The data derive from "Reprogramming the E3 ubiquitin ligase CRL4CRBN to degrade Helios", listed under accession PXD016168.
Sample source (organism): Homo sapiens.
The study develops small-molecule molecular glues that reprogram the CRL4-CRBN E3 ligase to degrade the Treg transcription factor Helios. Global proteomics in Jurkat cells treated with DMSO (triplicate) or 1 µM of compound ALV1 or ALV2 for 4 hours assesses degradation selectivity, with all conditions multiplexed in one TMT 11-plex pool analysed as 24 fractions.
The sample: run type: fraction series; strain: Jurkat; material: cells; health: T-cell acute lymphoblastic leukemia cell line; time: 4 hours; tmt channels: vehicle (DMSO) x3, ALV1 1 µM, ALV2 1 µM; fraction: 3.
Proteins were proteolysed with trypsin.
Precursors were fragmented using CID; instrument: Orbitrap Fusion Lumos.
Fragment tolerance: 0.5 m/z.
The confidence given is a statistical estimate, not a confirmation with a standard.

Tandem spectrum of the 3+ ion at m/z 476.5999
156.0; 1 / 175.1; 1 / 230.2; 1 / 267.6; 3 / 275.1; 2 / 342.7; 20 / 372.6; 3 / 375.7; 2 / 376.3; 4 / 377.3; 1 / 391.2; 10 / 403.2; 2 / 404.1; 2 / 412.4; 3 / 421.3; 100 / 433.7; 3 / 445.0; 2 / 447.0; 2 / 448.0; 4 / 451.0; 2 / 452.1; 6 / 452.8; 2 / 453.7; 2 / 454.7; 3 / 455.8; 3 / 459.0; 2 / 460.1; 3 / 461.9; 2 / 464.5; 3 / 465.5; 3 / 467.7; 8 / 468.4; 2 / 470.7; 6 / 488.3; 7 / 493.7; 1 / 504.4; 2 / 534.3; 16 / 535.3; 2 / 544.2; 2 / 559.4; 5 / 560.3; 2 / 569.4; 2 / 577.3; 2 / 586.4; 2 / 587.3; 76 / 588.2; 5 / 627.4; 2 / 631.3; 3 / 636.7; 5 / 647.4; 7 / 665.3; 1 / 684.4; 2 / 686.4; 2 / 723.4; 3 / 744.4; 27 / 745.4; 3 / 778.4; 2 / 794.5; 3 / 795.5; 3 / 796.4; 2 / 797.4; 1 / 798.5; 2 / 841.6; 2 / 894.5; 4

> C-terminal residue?
Histidine, H.

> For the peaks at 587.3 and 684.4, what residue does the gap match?
Between the peaks lies a gap of 97.1, matching proline (P), for which the residue mass is 97.1.

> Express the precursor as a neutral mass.
Using (m/z − 1.00728) × 3, the mass is 1426.778 Da.

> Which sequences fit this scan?
[TMT6plex]-EEVPPILQHH, probability 99%

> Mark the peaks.
421.3: y3+ or y7++, 587.3: b3+, 744.4: y6+, 342.7: b4++, 534.3: y4+, 391.2: b5++, 488.3: b2+, 647.4: y5+, 588.2: b3+ 13C, 894.5: b6+, 267.6: y4++, 745.4: y6+ 13C, 569.4: b3-H2O+, 684.4: b4+, 841.6: y7+, 535.3: y4+ 13C